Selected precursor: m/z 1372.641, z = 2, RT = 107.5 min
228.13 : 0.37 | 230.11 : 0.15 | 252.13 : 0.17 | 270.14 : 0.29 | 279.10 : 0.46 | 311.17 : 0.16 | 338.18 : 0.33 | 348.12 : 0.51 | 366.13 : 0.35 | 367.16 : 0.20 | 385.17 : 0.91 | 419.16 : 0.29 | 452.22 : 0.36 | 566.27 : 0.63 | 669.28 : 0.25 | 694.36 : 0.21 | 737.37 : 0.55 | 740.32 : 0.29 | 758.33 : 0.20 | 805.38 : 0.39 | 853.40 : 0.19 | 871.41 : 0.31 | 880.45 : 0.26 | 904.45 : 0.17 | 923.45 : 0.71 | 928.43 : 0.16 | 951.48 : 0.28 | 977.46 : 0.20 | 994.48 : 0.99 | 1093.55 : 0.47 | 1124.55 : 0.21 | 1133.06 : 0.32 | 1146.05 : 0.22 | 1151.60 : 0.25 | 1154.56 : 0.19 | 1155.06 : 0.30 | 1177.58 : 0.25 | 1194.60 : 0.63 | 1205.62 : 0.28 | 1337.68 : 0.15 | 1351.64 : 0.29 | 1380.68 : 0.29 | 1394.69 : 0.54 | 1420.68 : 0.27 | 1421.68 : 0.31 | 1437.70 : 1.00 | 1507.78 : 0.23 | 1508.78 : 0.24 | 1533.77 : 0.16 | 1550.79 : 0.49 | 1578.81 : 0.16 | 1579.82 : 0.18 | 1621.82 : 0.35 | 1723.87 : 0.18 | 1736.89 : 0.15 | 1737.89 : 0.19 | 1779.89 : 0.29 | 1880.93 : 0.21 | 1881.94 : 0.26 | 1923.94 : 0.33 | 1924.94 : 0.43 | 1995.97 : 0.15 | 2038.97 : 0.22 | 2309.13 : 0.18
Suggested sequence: YDSAPATDGSGTALGWTVAWK(carb)NNYR
Match probability: 0.90
Other candidates: none found
Chemical formula: C121H174N34O40 | Calculated mass: 2743.2627 Da | Matched intensity: 63% | Bond coverage: 18 of 24 | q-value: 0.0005 | Source protein: Streptavidin (P22629) | Taxon: Streptomyces avidinii | Order taken from the database: Y1-D2, P5-T7, G9-S10, G11-T12, Y24-R25
Peak identities: 230.11 internal-GTA; 252.13 internal-PAT-H2O; 270.14 internal-PAT; 279.10 b_2; 338.18 y_2; 348.12 b_3-H2O; 366.13 b_3; 385.17 internal-PATD; 419.16 b_4-H2O; 452.22 y_3; 566.27 y_4; 737.37 y_5; 923.45 y_6; 977.46 y_7-NH3; 994.48 y_7; 1093.55 y_8; 1146.05 y_21-NH3 2+; 1154.56 y_21 2+; 1155.06 y_21 2+ 13C; 1177.58 y_9-NH3; 1194.60 y_9; 1380.68 y_10; 1420.68 y_11-NH3; 1421.68 y_11-NH3 13C; 1437.70 y_11; 1533.77 y_12-NH3; 1550.79 y_12; 1621.82 y_13; 1779.89 y_15; 1923.94 y_17; 1924.94 y_17 13C; 2038.97 y_18

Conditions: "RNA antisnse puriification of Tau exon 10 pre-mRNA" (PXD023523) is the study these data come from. Organism of origin: Homo sapiens. Sample details: strain: SH-SY5Y; material: cells; genotype: stably expressing Tau minigene; treatment: GAPDH mRNA probe pull-down (control); extract: RNA antisense purification after UV crosslinking. Protease for the digest: trypsin. The instrument was Q Exactive HF, and the fragmentation method was HCD.